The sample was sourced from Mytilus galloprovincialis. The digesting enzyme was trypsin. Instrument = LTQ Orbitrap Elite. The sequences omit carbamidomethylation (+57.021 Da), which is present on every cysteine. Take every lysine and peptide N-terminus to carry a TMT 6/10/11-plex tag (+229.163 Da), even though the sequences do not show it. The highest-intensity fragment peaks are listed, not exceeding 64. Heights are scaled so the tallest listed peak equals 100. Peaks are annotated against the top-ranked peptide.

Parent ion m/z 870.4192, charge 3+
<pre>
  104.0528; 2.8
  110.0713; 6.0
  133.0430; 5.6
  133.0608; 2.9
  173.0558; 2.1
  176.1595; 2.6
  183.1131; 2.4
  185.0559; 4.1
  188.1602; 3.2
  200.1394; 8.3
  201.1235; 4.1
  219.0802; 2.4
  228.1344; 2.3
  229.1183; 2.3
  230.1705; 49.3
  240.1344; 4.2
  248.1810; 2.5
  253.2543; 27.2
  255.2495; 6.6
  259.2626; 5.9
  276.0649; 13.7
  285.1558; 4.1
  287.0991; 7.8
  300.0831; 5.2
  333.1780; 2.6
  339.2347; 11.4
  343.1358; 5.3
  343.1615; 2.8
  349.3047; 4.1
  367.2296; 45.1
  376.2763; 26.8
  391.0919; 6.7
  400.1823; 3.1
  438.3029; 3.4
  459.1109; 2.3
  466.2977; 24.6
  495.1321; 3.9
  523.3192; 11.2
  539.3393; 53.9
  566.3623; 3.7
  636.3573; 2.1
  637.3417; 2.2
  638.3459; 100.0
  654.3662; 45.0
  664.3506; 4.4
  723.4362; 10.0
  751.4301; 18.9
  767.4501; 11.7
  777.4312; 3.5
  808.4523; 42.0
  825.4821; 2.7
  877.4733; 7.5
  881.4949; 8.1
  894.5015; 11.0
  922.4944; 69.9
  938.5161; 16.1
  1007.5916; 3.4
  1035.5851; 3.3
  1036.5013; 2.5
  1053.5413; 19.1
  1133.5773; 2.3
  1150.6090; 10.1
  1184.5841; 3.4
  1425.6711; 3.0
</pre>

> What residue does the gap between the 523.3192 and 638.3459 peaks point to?
The residue matching the gap of 115.0267 is aspartate (D), residue mass 115.0269.

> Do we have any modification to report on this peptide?
Yes, the peptide is modified: deamidation on N13.

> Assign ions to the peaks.
imm. M 104.0528; imm. H 110.0713; imm. C(cam) 133.0430; internal-GD 173.0558; internal-NI-CO 200.1394; internal-DL-CO 201.1235; internal-NI 228.1344; internal-DL 229.1183; tag ion 230.1705; internal-DC 276.0649; internal-LGN 285.1558; internal-N(deam)GN 287.0991; a1 339.2347; internal-NID 343.1615; b1 367.2296; y1 376.2763; internal-DCD 391.0919; internal-DLGN 400.1823; a2 438.3029; b2 466.2977; b3 523.3192; y2 539.3393; y3-H2O 636.3573; y3-NH3 637.3417; b4 638.3459; y3 654.3662; a5 723.4362; b5 751.4301; y4 767.4501; b6 808.4523; y5 881.4949; a7 894.5015; b7 922.4944; y6 938.5161; b8 1035.5851; y7 1053.5413; b9-NH3 1133.5773; b9 1150.6090; y8 1184.5841; b11 1425.6711

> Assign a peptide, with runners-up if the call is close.
  HVGDLGNIDCDMN(deam)GNIDYK - 99%